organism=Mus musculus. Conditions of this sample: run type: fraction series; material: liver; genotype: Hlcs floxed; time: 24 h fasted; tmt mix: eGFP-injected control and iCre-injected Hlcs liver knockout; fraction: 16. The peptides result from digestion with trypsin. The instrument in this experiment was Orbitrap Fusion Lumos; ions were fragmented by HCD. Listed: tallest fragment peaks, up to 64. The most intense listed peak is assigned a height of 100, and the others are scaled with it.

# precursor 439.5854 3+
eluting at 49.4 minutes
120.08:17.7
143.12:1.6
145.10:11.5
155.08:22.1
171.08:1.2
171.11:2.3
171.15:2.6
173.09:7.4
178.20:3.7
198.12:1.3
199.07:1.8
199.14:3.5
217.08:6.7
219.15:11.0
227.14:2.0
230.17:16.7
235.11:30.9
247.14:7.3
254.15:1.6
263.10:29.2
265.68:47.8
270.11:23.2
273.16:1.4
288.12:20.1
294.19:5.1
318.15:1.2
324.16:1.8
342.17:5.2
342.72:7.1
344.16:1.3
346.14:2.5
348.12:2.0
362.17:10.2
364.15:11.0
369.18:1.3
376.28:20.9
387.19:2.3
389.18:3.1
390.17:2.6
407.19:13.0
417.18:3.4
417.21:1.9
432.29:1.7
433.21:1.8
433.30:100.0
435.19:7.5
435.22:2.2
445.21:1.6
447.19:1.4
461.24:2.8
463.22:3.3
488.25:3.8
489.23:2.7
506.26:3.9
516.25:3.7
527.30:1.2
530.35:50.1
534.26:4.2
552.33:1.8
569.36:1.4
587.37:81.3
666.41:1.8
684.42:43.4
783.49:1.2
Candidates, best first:
1. ATDFVVPGPGK[TMT6plex], probability 0.99
Modifications: a TMT 6/10/11-plex tag on K11 | Molecular formula: C58[13C]4H98N13[15N]O17 | Calculated mass: 1315.7339 Da | Precursor mass error: +0.4 ppm | Share of listed intensity explained: 92% | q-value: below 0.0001 | Source protein: Isocitrate dehydrogenase [NADP] cytoplasmic (Idh1, O88844) | Protein positions: 141-151 | Taxon: Mus musculus | Measured neutral mass: 1315.734 Da | Order not fixed by the main ion series: A1-T2
Annotation: y2 (433.30), y4 (587.37), y3 (530.35), y3++ (265.68), y5 (684.42), int. DF-CO (235.11), int. DF (263.10), b3-H2O (270.11), b2-H2O (155.08), y1 (376.28), b3 (288.12), imm(F) (120.08), whole tag (230.17), a4 (407.19), a2 (145.10), int. TDF (364.15), int. FV-CO (219.15), int. DFV (362.17), b4 (435.19), b2 (173.09), int. FV (247.14), y5++ (342.72), int. TD (217.08), y4++ (294.19), b5 (534.26), a5 (506.26), b5-H2O (516.25), int. VV (199.14), b4-H2O (417.18), int. TDFV (463.22), int. DFVV (461.24), int. VV-CO (171.15), int. TDF-H2O (346.14), int. TD-H2O (199.07), int. VPG (254.15), y4-H2O (569.36), y6 (783.49)